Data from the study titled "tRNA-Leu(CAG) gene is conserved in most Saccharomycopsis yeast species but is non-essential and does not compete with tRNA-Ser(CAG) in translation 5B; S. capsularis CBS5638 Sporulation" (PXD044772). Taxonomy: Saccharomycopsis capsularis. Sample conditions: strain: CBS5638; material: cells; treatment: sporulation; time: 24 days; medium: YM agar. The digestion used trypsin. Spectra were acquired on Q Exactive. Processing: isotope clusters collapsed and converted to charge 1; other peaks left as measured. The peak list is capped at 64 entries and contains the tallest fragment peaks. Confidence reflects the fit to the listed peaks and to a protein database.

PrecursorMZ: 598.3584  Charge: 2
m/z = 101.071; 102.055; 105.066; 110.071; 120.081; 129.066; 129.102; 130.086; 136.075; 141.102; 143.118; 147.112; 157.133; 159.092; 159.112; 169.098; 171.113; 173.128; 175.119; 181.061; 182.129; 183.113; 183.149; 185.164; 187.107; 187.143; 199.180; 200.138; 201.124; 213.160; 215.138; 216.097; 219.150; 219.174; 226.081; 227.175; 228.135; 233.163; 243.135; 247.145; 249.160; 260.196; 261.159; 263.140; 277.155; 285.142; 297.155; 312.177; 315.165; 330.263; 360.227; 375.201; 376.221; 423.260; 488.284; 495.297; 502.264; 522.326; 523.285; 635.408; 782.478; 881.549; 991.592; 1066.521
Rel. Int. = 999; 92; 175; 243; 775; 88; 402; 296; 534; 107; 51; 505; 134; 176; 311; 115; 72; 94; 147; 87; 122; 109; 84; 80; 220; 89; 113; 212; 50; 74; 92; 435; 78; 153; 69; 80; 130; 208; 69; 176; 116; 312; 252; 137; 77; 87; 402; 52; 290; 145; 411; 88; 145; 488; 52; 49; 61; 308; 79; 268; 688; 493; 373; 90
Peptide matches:
#1 VSQVFIVYLK - 0.99
Modifications: none; Molecular formula: C59H94N12O14; Theoretical neutral mass: 1194.7012 Da; Bond coverage: 8 of 9; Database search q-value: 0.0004; Measured neutral mass: 1194.702 Da; Order taken from the database: V1-S2
Labelled peaks: y1 147.112; y2 260.196; y3 423.260; y4 522.326; y5 635.408; y6 782.478; y7 881.549; b2 187.107; b3 315.165; y1-H2O 129.102; y1-NH3 130.086; b2-H2O 169.098; b3-H2O 297.155; a2 159.112; internal IV-CO 185.164; internal QV-CO 200.138; internal IV 213.160; internal SQ 216.097; internal VF-CO 219.150; internal QV 228.135; internal FI-CO 233.163; internal VF 247.145; internal YL-CO 249.160; internal FI 261.159; internal VY 263.140; internal YL 277.155; internal VFI 360.227; internal QVF 375.201; internal IVY 376.221; internal QVFI 488.284; imm(Q) 101.071; imm(F) 120.081; imm(Y) 136.075